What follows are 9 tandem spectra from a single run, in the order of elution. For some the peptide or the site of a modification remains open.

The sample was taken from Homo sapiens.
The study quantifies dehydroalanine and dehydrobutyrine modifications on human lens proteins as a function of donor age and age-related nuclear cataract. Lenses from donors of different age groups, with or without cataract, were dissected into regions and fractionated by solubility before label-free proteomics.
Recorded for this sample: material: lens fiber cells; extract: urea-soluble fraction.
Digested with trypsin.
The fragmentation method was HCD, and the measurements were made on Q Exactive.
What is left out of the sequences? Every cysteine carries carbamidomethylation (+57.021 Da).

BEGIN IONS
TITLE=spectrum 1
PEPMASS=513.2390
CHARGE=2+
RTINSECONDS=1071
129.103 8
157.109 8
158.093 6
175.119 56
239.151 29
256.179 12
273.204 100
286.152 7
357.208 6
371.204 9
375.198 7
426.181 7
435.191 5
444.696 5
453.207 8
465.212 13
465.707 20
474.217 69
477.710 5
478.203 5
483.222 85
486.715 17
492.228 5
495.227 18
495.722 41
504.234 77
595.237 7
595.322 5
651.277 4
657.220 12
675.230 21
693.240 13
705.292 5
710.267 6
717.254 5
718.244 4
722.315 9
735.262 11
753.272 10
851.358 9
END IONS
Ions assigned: 175.119 y1, 375.198 y3, 504.234 y4, 256.179 b2, 651.277 b5, 722.315 b6, 851.358 b7, 426.181 b7++, 157.109 y1-H2O, 158.093 y1-NH3, 286.152 y2-H2O, 753.272 y6-NH3, 239.151 b2-NH3, 705.292 b6-NH3
Possible sequences:
  VRDLEAER, carrying a calcium ion in place of two protons (+37.947 Da) at an undetermined site - fairly high
Protein's organism: Homo sapiens

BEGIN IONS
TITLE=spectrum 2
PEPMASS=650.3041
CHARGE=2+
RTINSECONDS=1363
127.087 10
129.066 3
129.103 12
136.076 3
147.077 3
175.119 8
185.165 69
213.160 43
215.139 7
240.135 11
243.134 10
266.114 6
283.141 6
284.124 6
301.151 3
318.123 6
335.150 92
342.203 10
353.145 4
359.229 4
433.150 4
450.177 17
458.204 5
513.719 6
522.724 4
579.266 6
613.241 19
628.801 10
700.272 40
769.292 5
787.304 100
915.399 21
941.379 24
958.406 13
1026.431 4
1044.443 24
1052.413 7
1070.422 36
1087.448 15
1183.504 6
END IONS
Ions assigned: 175.119 y1, 335.150 y2, 450.177 y3, 613.241 y4, 700.272 y5, 787.304 y6, 958.406 y7, 1087.448 y8, 213.160 b2, 342.203 b3, 318.123 y2-NH3, 433.150 y3-NH3, 769.292 y6-H2O, 941.379 y7-NH3, 1070.422 y8-NH3, 1183.504 y9-NH3, 185.165 a2, 215.139 int LE-CO, 243.134 int LE, 283.141 int EK(carb)-H2O, 301.151 int EK(carb), 136.076 Imm-Y
Possible sequences:
  VLEK(carb)SSYDCR - low
  (carb)-VLEKSSYDCR - very low
The doubt is over which residue is modified.
Protein's organism: Homo sapiens

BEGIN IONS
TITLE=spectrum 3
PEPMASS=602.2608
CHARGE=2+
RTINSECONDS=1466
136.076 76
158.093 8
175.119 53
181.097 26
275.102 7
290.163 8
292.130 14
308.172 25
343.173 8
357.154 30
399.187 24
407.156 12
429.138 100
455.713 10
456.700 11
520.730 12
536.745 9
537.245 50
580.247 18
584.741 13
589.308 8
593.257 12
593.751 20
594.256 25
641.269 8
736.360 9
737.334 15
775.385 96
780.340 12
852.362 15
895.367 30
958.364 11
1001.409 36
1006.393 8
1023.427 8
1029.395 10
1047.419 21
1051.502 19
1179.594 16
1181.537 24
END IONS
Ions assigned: 175.119 y1, 589.308 y6, 775.385 y7, 456.700 y8++, 520.730 y9++, 292.130 b2, 429.138 b3, 958.364 b8, 158.093 y1-NH3, 343.173 y3-NH3, 895.367 y8-NH3, 1023.427 y9-NH3, 275.102 b2-NH3, 593.257 precursor-H2O++, 593.751 precursor-NH3++, 136.076 Imm-Y, 594.256 precursor-NH3++ iso1
Possible sequences:
  YQDWGATNAR plus a sodium ion in place of a proton (+21.982 Da), site not determined - fairly high
Protein's organism: Homo sapiens

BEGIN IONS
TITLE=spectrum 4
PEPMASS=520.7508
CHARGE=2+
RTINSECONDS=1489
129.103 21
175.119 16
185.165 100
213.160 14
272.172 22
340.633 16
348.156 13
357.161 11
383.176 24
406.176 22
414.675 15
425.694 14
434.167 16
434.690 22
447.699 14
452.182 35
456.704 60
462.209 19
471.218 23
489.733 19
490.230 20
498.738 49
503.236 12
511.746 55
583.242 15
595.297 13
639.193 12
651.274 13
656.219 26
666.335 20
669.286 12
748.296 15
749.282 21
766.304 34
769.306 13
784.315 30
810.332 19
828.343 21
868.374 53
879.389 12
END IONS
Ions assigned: 357.161 y6++, 828.343 y7, 414.675 y7++, 471.218 y8++, 213.160 b2, 129.103 y1-H2O, 348.156 y6-H2O++, 810.332 y7-H2O, 462.209 y8-H2O++, 185.165 a2, 511.746 precursor-H2O++
Possible sequences:
  VIDEANLTK with a calcium ion in place of two protons (+37.947 Da) (unlocalised) - very low

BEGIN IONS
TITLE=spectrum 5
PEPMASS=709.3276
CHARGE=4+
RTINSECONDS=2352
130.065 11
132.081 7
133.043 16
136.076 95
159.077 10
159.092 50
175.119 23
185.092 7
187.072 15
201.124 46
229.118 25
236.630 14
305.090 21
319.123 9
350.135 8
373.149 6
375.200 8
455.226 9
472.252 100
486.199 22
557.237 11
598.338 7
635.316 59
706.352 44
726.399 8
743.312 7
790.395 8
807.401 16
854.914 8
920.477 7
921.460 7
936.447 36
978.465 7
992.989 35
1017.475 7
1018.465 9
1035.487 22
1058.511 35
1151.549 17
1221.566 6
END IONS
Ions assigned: 175.119 y1, 598.338 y4, 726.399 y5, 920.477 y7, 790.395 y12++, 854.914 y13++, 936.447 y14++, 992.989 y15++, 1058.511 y16++, 1151.549 y17++, 229.118 b2, 201.124 a2, 305.090 int SGC, 133.043 Imm-C(cam), 136.076 Imm-Y, 159.092 Imm-W
Possible sequences:
  VESGCWMIYERPN(deam)YQGHQYFLR - low
  VESGCWMIYERPNYQ(deam)GHQYFLR - low
  VESGCWMIYERPNYQGHQ(deam)YFLR - very low
The doubt is over which residue is modified.
Protein's organism: Homo sapiens

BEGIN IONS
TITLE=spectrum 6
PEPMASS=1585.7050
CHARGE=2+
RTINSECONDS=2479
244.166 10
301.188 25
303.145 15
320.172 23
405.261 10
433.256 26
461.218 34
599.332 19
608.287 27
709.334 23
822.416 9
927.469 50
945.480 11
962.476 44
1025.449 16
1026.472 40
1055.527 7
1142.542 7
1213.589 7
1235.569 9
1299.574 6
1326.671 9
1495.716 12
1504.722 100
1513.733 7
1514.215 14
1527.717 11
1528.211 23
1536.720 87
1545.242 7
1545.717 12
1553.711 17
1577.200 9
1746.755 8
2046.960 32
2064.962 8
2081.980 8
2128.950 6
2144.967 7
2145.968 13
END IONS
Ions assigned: 244.166 y2, 301.188 y3, 461.218 y4, 608.287 y5, 709.334 y6, 822.416 y7, 1026.472 y9, 1299.574 y12, 1746.755 y16, 2145.968 y20, 320.172 b2, 433.256 b3, 1025.449 b8, 962.476 y9-CH4SO, 1235.569 y12-CH4SO, 2128.950 y20-NH3, 303.145 b2-NH3, 599.332 b5-H3PO4, 927.469 b8-H3PO4, 1055.527 b9-H3PO4, 1213.589 b11-H3PO4, 1326.671 b12-H3PO4, 2046.960 b19-H3PO4, 405.261 a3, 1536.720 precursor-H3PO4++, 1553.711 precursor-CH4SO++, 1577.200 precursor-NH3++
Possible sequences:
  YRLPS(ph)NVDQSALSCSLSADGM(ox)LTFCGPK - high
PTMs: phosphorylation on S5 and oxidation on M21
Formula: C130H209N36O48PS3
Bond coverage: 12 of 27
Protein's organism: Homo sapiens

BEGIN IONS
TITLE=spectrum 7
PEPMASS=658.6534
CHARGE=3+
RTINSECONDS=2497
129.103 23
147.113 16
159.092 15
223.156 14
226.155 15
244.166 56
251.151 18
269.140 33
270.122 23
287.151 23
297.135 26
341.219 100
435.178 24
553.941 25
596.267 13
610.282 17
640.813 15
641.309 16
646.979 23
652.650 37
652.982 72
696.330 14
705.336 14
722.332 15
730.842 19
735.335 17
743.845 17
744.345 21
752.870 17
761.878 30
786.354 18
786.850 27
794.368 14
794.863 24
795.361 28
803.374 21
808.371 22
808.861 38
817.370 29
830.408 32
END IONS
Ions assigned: 147.113 y1, 244.166 y2, 341.219 y3, 640.813 y12++, 705.336 y13++, 761.878 y14++, 830.408 y15++, 553.941 y15+++, 817.370 b14++, 129.103 y1-H2O, 226.155 y2-H2O, 696.330 y13-H2O++, 752.870 y14-H2O++, 297.135 b2-H2O, 435.178 b3-NH3, 808.371 b14-H2O++, 808.861 b14-NH3++, 287.151 a2, 652.650 precursor-H2O+++, 652.982 precursor-NH3+++, 223.156 int HL-CO, 251.151 int HL, 159.092 Imm-W, 641.309 y12++ iso1
Possible sequences:
  QWHLEGSFPVLATEPPK with a calcium ion in place of two protons (+37.947 Da) (unlocalised) - low

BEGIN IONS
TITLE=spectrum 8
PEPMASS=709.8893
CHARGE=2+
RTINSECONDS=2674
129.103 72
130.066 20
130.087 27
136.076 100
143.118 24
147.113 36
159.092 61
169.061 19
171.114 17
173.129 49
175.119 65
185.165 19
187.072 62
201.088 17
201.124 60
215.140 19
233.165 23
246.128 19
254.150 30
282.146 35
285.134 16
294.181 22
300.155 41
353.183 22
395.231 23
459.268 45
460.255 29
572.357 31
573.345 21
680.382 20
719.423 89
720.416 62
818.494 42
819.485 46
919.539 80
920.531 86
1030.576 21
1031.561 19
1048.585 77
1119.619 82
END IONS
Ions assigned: 175.119 y1, 459.268 y4, 572.357 y5, 719.423 y6, 818.494 y7, 919.539 y8, 1048.585 y9, 1119.619 y10, 187.072 b2, 300.155 b3, 1030.576 y9-H2O, 1031.561 y9-NH3, 169.061 b2-H2O, 282.146 b3-H2O, 353.183 b4-H2O, 143.118 int GI-CO, 171.114 int GI, 173.129 int TV-CO, 201.088 int AQ(deam), 201.124 int TV
Possible sequences:
  EGIAQ(deam)TVFLGLNR - fairly high
PTMs: deamidation on Q5
Formula: C63H103N17O20
Bond coverage: 9 of 12
Protein's organism: Homo sapiens

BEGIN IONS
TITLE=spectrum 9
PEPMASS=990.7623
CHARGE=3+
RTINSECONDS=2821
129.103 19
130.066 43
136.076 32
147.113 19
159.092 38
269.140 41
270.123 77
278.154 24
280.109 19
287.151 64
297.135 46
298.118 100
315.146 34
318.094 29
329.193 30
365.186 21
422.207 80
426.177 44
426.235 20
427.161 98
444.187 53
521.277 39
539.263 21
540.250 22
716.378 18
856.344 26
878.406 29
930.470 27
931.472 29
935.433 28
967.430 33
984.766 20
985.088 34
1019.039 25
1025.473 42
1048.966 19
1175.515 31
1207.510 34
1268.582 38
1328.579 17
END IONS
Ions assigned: none
Possible sequences: none found